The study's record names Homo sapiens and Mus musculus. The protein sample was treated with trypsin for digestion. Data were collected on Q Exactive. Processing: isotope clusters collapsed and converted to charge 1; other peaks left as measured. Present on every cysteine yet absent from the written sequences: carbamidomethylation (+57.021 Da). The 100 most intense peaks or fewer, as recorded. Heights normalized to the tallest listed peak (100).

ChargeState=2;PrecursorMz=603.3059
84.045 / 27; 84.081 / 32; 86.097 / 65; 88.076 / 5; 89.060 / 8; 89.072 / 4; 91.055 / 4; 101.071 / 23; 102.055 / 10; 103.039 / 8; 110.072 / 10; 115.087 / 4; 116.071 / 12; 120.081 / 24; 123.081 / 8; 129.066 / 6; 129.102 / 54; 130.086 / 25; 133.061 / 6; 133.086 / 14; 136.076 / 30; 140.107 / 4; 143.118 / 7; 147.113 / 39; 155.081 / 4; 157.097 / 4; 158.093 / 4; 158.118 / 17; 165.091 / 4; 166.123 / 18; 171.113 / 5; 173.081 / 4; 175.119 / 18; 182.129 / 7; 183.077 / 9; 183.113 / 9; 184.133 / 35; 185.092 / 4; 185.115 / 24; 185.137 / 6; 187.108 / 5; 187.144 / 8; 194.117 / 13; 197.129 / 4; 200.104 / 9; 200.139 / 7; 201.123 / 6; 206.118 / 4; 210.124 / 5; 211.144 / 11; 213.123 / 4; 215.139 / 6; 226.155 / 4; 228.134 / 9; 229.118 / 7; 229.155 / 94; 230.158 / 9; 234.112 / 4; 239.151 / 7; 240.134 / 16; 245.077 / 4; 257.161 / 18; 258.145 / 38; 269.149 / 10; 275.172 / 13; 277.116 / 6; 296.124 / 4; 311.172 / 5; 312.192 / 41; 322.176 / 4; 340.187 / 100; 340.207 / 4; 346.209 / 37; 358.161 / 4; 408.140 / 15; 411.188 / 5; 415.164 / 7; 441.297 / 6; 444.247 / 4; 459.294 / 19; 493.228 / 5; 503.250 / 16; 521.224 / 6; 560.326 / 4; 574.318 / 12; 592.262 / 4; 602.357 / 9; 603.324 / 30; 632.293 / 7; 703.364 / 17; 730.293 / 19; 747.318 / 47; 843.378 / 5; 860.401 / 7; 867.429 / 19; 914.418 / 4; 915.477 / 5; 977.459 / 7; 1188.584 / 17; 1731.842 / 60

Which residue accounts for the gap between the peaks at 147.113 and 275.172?
The interval measures 128.059 and matches glutamine (Q), residue mass 128.059.

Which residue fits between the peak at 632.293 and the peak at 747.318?
Observed 115.025, residue mass 115.027, matched to aspartate (D).

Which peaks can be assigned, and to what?
147.11 is y1 +K; 275.17 is y2 +Q; 459.29 is y4 +AL; 574.32 is y5 +D; 703.36 is y6 +E; 503.25 is b4; 632.29 is b5 +E; 747.32 is b6 +D; 129.10 is y1-H2O; 130.09 is y1-NH3; 257.16 is y2-H2O; 258.15 is y2-NH3; 197.13 is b2-CH4SO; 358.16 is LED internal; 84.05 is Imm-E-H2O; 84.08 is Imm-K-NH3; 86.10 is Imm-L/I; 101.07 is Imm-Q; 102.06 is Imm-E

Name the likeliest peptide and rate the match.
LM(+15.99)ELEDALQK
Reliability: 0.85
Alternative assignments: LM(+15.99)ELEDLAQK (prob. 0.10)

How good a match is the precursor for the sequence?
The deviation from the calculated m/z of 603.3077 is -3.1 ppm.